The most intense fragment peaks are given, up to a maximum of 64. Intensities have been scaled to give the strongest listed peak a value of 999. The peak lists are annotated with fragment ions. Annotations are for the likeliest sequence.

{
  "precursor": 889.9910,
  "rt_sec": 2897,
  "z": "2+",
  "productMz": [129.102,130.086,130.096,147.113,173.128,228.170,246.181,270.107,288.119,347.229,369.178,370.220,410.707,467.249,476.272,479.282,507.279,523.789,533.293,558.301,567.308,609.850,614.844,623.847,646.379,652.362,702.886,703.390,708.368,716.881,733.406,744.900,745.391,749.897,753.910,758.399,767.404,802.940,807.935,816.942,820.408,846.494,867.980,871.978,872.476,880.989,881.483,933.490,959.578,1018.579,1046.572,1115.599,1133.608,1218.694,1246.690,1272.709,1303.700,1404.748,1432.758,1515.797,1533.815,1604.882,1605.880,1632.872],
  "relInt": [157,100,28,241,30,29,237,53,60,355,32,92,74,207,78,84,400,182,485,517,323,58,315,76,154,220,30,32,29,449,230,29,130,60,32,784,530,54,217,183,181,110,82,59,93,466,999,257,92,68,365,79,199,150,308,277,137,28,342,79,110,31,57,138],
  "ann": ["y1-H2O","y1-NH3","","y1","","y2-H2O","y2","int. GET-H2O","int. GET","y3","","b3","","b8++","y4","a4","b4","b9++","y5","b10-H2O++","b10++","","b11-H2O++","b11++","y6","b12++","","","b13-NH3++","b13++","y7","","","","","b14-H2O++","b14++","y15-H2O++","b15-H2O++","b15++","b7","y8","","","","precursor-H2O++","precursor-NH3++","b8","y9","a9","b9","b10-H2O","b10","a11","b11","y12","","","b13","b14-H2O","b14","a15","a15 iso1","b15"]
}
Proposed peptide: RVNHPSEILSIGETVK, confident, 99%
Modified residues: none
Chemical formula: C77H131N23O25
Precursor mass error: -0.7 ppm
Bond coverage: 11 of 15
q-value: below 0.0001
Source protein: 30S ribosomal protein S1 (Pden_3786, A1B8K8)
Residues: 244-259
Organism: Paracoccus denitrificans
Residues the ladder does not order: R1-N3, P5-E7

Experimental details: The sample was sourced from Paracoccus denitrificans SD1. Experimental condition: material: cells. Enzyme: trypsin. Mass spectrometer: Orbitrap Exploris 480. Fragmentation method: HCD.